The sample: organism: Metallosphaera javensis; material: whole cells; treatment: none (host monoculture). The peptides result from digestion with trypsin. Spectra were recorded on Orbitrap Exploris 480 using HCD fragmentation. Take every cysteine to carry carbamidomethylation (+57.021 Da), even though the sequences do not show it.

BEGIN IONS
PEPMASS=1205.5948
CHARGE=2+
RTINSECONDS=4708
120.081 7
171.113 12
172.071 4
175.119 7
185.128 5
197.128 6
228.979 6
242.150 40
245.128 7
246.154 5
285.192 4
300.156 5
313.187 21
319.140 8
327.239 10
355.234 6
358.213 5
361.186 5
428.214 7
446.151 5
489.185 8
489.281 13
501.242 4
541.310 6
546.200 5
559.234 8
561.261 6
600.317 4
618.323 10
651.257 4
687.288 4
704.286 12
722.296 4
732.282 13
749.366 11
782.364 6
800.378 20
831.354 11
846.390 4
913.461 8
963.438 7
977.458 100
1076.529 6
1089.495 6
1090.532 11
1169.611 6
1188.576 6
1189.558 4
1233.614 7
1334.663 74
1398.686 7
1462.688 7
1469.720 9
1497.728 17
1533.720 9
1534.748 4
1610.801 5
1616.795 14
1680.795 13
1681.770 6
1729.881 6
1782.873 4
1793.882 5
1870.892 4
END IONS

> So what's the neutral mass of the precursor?
The value is 2409.175 Da, the product of (m/z − 1.00728) and 2.

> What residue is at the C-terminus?
Lysine, K.

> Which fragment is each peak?
| m/z | ion |
|---|---|
| 120.081 | imm F |
| 171.113 | b2 |
| 185.128 | internal-AL |
| 242.150 | b3 |
| 245.128 | internal-PF |
| 300.156 | internal-LAD |
| 313.187 | internal-GALA |
| 327.239 | a4 |
| 355.234 | b4 |
| 358.213 | internal-PFI |
| 489.185 | internal-PMME |
| 489.281 | y4 |
| 600.317 | y5-H2O |
| 618.323 | y5 |
| 732.282 | internal-PMMEGW |
| 749.366 | y6 |
| 782.364 | b9-H2O |
| 800.378 | b9 |
| 913.461 | b10 |
| 977.458 | y8 |
| 1076.529 | b11 |
| 1090.532 | y9 |
| 1334.663 | y11 |
| 1497.728 | y12 |
| 1610.801 | y13 |
| 1782.873 | y15 |

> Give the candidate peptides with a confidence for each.
IGALADSGDLYPFIPMMEGWVK
Estimated probability: 0.99